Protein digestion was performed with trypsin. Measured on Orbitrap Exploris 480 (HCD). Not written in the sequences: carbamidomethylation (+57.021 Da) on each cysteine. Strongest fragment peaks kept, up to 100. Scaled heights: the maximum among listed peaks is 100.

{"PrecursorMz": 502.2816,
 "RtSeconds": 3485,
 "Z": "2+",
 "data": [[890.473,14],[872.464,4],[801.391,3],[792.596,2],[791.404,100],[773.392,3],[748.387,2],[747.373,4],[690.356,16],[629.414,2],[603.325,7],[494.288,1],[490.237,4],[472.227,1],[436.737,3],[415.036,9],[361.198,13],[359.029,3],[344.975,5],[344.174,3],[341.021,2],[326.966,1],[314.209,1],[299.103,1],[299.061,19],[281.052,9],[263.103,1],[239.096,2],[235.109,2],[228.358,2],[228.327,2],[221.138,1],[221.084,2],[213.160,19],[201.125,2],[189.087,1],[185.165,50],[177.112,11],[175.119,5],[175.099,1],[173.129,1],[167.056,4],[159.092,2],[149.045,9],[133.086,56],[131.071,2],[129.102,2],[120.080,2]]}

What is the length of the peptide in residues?
Residues: 8.

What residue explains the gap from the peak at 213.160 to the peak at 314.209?
The residue matching the gap of 101.049 is threonine (T), residue mass 101.048.

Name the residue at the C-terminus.
R (arginine).

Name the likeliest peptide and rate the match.
* IVTSLEWR, 99%

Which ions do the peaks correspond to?
175.119 is y1+, 361.198 is y2+, 490.237 is y3+, 603.325 is y4+, 690.356 is y5+, 791.404 is y6+, 890.473 is y7+, 213.160 is b2+, 314.209 is b3+, 344.174 is y2-NH3+, 472.227 is y3-H2O+, 773.392 is y6-H2O+, 872.464 is y7-H2O+, 436.737 is y7-H2O++, 185.165 is a2+, 173.129 is internal-VT-CO, 189.087 is internal-TS, 201.125 is internal-VT, 159.092 is immonium W

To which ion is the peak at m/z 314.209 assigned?
The ion observed at m/z 314.209 is b3+. It represents the first 3 residues (IVT), charge 1+.

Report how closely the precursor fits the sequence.
Theoretical m/z 502.2822; mass error -1.2 ppm.

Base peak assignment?
Ion: y6+. m/z: 791.404. Corresponds to the last 6 residues (TSLEWR), charge 1+.

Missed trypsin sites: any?
Count: 0.